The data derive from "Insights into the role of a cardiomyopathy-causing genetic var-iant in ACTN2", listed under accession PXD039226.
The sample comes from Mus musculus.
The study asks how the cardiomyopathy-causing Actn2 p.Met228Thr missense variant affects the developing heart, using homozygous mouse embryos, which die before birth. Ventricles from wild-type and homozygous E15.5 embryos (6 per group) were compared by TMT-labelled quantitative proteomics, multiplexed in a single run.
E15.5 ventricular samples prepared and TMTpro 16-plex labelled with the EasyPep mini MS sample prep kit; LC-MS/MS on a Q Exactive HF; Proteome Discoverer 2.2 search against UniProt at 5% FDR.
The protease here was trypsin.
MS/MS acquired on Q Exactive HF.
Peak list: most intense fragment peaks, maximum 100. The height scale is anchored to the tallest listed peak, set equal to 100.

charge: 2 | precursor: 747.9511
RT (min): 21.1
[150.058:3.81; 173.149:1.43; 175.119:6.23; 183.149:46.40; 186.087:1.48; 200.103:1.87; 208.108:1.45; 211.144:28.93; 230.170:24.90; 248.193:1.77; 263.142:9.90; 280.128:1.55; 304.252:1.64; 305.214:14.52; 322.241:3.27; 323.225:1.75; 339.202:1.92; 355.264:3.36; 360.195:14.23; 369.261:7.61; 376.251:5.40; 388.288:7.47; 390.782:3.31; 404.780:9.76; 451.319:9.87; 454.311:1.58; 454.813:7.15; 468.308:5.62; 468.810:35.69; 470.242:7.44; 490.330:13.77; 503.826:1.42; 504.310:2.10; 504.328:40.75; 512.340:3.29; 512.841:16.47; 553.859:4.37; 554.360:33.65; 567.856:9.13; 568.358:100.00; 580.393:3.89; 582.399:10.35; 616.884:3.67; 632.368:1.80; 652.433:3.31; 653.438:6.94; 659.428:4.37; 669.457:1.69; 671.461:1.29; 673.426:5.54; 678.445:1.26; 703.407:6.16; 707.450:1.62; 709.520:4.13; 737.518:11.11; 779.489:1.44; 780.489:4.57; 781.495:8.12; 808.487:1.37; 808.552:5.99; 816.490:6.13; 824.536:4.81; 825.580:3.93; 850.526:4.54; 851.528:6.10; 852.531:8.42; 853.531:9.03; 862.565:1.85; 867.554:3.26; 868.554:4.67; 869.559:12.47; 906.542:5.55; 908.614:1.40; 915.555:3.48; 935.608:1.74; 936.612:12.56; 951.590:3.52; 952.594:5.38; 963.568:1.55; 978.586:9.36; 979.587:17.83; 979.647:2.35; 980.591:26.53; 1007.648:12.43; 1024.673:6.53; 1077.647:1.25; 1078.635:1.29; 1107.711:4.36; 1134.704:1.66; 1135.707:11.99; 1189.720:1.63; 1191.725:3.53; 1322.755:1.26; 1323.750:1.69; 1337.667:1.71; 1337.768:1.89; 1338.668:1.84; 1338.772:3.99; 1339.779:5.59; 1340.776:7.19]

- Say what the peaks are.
    150.06 y1 +M
  263.14 y2 +I
  360.20 y3 +P
  737.52 b1 +(tmtpro)-K(tmtpro)
  808.55 b2 +A
  936.61 b3 +Q
  1007.65 b4 +A
  504.33 b4^2+
  1135.71 b5 +Q
  568.36 b5^2+
  616.88 b6^2+ +P
  673.43 b7^2+ +I
  470.24 y4-H2O
  709.52 a1
  908.61 a3
  979.65 a4
  1107.71 a5
  339.20 QPI internal
  305.21 intact tag

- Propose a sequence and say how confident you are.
    (tmtpro)-K(tmtpro)AQAQPIM	99%
Further peaks fit a co-eluting peptide: (tmtpro)-AQQALVQK(tmtpro)/2 at m/z 747.47, with y1 451.32, b2 504.31, b3 632.37, y3 678.45, b4 703.41, b5 816.49, y5 862.57, b6 915.56